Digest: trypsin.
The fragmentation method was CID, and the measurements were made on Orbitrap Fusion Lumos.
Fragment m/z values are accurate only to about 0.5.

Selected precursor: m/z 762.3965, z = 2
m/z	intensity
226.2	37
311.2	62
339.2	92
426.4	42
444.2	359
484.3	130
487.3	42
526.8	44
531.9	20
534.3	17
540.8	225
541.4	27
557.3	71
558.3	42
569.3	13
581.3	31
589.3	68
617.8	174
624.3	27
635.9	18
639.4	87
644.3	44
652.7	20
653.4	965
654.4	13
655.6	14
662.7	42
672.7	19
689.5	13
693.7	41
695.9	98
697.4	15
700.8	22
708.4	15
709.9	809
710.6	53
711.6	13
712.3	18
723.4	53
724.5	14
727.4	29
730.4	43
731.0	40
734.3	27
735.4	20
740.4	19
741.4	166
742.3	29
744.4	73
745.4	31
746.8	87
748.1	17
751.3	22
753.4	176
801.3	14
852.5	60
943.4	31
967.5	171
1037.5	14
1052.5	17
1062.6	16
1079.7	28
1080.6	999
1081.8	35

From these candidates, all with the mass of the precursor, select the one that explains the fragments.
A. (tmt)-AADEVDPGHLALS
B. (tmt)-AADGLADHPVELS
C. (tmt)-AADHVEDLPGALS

C. Totals of matched b and y ions: 6 for A, 5 for B and 18 for C.

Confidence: 99%
Peak labels: 444.2: y(5); 484.3: b(7) 2+; 487.3: b(3); 540.8: b(8) 2+; 557.3: y(6); 617.8: b(10) 2+; 624.3: b(4); 653.4: b(11) 2+; 709.9: b(12) 2+; 723.4: b(5); 724.5: b(5) isotope; 753.4: precursor-H2O 2+; 852.5: b(6); 967.5: b(7); 1062.6: b(8)-H2O; 1080.6: b(8)